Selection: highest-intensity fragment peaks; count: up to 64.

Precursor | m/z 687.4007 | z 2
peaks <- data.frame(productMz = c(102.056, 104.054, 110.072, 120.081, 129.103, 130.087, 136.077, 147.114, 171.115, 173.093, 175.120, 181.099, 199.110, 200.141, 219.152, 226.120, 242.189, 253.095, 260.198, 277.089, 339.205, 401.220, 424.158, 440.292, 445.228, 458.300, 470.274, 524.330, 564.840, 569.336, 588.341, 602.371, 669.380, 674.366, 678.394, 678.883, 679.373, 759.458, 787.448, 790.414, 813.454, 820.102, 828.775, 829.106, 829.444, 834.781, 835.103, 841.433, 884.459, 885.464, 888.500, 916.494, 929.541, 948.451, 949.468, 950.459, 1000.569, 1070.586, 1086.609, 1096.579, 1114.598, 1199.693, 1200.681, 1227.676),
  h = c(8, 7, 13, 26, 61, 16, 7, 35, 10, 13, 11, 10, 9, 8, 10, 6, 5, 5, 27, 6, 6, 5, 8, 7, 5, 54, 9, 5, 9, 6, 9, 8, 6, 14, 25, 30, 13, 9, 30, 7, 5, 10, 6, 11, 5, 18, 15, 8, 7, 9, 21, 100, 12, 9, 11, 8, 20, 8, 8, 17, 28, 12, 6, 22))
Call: RIAEGFIEPTLK
Posterior probability: 99%
Theoretical neutral mass: 1372.7715 Da; Precursor error: +11.2 ppm; Bond coverage: 6 of 11; Organism: Acididesulfobacillus acetoxydans; Precursor neutral mass: 1372.787 Da; Stretches of unproven order: R1-E4, G5-F6, P9-T10
Fragment assignments:
- E immonium, 102.056
- F immonium, 120.081
- y1-H2O, 129.103
- y1-NH3, 130.087
- y1, 147.114
- int. PT-CO, 171.115
- int. PT-H2O, 181.099
- int. PT, 199.110
- y2-H2O, 242.189
- y2, 260.198
- y4-H2O, 440.292
- y4, 458.300
- b4, 470.274
- y5-H2O, 569.336
- b6, 674.366
- p-H2O++, 678.394
- p-NH3++, 678.883
- a7, 759.458
- b7, 787.448
- a8, 888.500
- b8, 916.494
- b10-H2O, 1096.579
- b10, 1114.598
- b11, 1227.676
Probable second peptide in the scan: MNKAELVAAVAEK, 2+, precursor 687.38. Ions: b4 445.228, y6 588.341, y9 929.541, y10 1000.569

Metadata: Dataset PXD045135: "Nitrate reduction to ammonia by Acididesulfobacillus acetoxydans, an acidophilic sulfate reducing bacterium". The material is from Acididesulfobacillus acetoxydans. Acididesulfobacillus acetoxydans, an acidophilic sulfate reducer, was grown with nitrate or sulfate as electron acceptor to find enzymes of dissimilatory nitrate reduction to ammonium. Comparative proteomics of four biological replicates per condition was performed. The proteins were cleaved with trypsin. Acquisition details: instrument Orbitrap Exploris 480, fragmentation HCD.